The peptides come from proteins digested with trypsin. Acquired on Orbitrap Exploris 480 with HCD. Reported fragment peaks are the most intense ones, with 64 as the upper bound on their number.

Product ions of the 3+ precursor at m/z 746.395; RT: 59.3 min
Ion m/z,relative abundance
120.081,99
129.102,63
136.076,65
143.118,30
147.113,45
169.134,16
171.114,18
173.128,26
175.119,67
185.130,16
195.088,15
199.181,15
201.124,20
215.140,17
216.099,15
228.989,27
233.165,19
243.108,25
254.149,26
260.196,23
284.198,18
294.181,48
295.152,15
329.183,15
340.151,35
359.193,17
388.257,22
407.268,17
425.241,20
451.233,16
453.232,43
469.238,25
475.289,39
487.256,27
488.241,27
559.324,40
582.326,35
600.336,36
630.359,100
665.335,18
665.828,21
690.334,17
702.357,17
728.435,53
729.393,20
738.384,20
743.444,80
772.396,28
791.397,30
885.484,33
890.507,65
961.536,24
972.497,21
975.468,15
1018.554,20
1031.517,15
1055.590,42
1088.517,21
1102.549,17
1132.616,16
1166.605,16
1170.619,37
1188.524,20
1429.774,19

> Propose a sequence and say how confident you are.
QNVDLHTPSLNQFIAAEAIR - 0.99

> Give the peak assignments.
120.081 = F immonium, 175.119 = y1, 243.108 = b2, 453.232 = b8^2, 559.324 = y5, 630.359 = y6, 665.335 = b12-H2O^2, 665.828 = b12-NH3^2, 690.334 = b6-NH3, 743.444 = y7, 890.507 = y8, 975.468 = b9-NH3, 1018.554 = y9, 1088.517 = b10-NH3, 1132.616 = y10, 1429.774 = y13

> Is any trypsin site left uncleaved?
No, none.